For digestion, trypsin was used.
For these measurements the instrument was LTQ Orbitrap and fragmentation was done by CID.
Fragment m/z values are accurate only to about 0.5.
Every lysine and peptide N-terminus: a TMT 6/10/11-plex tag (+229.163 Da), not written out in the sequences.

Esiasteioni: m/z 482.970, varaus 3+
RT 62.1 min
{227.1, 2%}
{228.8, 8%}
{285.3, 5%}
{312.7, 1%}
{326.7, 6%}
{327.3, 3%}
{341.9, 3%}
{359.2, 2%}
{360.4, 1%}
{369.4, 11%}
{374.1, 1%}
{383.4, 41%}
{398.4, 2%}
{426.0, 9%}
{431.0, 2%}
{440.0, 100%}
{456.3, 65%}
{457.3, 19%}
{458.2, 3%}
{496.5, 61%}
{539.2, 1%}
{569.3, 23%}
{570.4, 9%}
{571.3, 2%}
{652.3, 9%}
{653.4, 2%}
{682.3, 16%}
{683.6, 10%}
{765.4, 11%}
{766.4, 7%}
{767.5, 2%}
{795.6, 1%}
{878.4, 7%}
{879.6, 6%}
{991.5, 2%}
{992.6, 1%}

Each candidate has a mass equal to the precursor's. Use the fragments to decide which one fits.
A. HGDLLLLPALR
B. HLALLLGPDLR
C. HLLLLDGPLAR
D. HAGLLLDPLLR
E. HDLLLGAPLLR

Select A (HGDLLLLPALR). Ion types: b and y; matched: 18 for A, 0 for B, 5 for C, 0 for D and 4 for E.

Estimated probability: 0.99
Annotated peaks: y4(2+) 228.8, y5(2+) 285.3, b4(2+) 326.7, y6(2+) 341.9, b5(2+) 383.4, b6(2+) 440.0, y4 456.3, y4+i 457.3, b7(2+) 496.5, b3 539.2, y5 569.3, y5+i 570.4, b4 652.3, b4+i 653.4, y6 682.3, b5 765.4, b5+i 766.4, b6 878.4, b7 991.5, b7+i 992.6